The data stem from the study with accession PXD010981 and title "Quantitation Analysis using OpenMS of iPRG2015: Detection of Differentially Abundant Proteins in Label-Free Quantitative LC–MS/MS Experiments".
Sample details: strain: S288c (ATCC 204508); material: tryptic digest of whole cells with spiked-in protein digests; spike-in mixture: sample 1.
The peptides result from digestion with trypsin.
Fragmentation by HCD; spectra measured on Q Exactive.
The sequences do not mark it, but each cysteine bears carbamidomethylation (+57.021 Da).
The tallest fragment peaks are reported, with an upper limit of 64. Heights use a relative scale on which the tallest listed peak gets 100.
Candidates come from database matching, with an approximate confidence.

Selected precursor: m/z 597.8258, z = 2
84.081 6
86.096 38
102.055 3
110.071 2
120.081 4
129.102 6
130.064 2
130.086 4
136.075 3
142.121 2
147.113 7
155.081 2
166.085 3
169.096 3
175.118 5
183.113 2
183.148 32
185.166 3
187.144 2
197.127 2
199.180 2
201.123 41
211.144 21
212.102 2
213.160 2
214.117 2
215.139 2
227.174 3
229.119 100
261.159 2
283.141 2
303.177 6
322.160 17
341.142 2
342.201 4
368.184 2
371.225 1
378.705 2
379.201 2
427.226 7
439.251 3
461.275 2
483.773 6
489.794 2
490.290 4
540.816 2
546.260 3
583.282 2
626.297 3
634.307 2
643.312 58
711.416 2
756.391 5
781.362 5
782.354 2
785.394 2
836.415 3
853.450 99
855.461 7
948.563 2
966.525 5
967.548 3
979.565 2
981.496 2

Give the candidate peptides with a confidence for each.
VEIPLPNEAGR, probability 99%

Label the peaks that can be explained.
[(229.119, "b_2"), (853.450, "y_8"), (643.312, "y_6"), (201.123, "a_2"), (86.096, "imm(L/I)"), (183.148, "IP-CO internal"), (211.144, "IP internal"), (322.160, "y_6^2"), (427.226, "y_8^2"), (483.773, "y_9^2"), (303.177, "y_3"), (966.525, "y_9"), (756.391, "y_7"), (175.118, "y_1"), (342.201, "b_3"), (102.055, "imm(E)"), (546.260, "y_5"), (626.297, "y_6-NH3"), (439.251, "b_4"), (836.415, "y_8-NH3"), (341.142, "PNE internal"), (212.102, "PN internal"), (378.705, "y_7^2")]

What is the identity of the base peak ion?
m/z: 229.119 | Ion: b_2 | Description: the first 2 residues (VE), charge 1+

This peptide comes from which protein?
26S proteasome subunit RPT4 (RPT4, P53549), residues 347 to 357.

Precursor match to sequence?
Expected m/z 597.8275; deviation -2.8 ppm.

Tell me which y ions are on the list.
y1, y3, y5, y6, y7, y8 and y9.